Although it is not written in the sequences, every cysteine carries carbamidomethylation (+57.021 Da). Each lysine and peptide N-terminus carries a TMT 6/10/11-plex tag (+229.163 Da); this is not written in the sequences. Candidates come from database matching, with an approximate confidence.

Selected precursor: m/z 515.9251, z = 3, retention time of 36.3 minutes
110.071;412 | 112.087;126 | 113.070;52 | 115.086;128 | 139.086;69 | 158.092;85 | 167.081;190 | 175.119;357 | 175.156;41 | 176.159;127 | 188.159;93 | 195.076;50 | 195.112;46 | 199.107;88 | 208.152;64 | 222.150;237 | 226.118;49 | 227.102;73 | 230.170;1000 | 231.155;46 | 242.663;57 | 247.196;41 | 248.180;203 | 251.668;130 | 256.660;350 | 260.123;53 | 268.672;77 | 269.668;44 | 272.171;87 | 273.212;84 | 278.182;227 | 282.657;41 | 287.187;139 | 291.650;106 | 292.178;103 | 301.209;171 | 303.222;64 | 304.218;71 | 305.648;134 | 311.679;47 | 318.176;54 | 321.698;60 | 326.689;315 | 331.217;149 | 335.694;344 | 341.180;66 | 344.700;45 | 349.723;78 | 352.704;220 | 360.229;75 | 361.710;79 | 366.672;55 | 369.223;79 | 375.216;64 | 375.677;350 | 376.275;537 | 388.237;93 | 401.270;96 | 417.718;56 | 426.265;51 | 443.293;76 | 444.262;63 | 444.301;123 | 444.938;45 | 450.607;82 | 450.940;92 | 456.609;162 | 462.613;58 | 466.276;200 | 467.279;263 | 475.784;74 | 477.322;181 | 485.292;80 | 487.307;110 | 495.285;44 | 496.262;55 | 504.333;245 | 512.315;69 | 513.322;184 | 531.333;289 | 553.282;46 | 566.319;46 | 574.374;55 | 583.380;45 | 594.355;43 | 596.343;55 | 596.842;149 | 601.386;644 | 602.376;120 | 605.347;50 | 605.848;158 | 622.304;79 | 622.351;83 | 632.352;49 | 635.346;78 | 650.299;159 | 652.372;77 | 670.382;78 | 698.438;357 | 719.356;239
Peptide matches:
- GRS[Phospho]AS[Phospho]PPQK (confidence 99%)
Modifications: phosphorylation on S3 and phosphorylation on S5
Formula: C54[13C]8H108N16[15N]2O23P2
Calculated mass: 1544.7519 Da
Precursor error: +1.0 ppm
Explained intensity: 34%
Cleavages seen: 7 of 8
Protein: RNA polymerase II elongation factor ELL (ELL, P55199)
Location: 315-323
Taxon: Homo sapiens
Measured neutral mass: 1544.753 Da
Fragment assignments: y1 = 376.275 | y2 = 504.333 | y3 = 601.386 | y4 = 698.438 | y4(2+) = 349.723 | b1 = 287.187 | b2 = 443.293 | b2(2+) = 222.150 | b3(2+) = 305.648 | y2-NH3 = 487.307 | b2-NH3 = 426.265 | b3-H3PO4 = 512.315 | b3-H3PO4(2+) = 256.660 | b4-H3PO4(2+) = 292.178 | b5-H3PO4(2+) = 375.677 | imm. R-NH3 = 112.087 | intact tag = 230.170

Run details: Taxonomy: Homo sapiens. Recorded for this sample: strain: KKU-100; material: biliary tract cancer cells; extract: IMAC phosphopeptide enrichment. The proteins had been digested by trypsin. Measurements were performed with Q Exactive as the instrument.